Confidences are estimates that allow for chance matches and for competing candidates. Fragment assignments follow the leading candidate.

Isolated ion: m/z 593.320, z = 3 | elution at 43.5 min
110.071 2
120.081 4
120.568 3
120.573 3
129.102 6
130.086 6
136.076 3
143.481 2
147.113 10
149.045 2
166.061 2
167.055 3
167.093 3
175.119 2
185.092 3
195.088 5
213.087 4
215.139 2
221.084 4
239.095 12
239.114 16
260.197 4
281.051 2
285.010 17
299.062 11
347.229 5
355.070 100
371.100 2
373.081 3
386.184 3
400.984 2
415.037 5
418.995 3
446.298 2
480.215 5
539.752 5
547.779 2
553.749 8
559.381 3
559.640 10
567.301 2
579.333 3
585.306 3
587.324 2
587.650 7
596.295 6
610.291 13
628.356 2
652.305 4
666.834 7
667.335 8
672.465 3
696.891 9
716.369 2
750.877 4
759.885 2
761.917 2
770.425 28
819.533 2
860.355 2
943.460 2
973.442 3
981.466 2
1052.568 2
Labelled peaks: 147.11 -> y1, 260.20 -> y2, 347.23 -> y3, 446.30 -> y4, 559.38 -> y5, 672.47 -> y6, 819.53 -> y7, 628.36 -> y10++, 696.89 -> y11++, 770.43 -> y12++, 559.64 -> y13+++, 239.11 -> b2, 386.18 -> b3, 480.22 -> b7++, 553.75 -> b8++, 610.29 -> b9++, 666.83 -> b10++, 716.37 -> b11++, 759.89 -> b12++, 129.10 -> y1-H2O, 130.09 -> y1-NH3, 215.14 -> y4-NH3++, 761.92 -> y12-NH3++, 750.88 -> b12-H2O++, 587.65 -> parent-NH3+++, 110.07 -> imm(H), 120.08 -> imm(F), 667.34 -> b10++ isotope
Peptide: THFHH[+57.0215]NQFIIVSLK
Conf.: 60%
Alternatives: THFH[+57.0215]HNQFIIVSLK (15%)
The doubt is over which residue is modified.
Precursor neutral mass: 1776.938 Da

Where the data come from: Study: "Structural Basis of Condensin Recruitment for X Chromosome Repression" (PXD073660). Sampled organism(s): Caenorhabditis elegans. Conditions of this sample: treatment: BS3 cross-linking; dose: 0.5 mM BS3; extract: in-gel trypsin digest of cross-linked bands. Protease: trypsin. What were the spectra measured on? Orbitrap Ascend.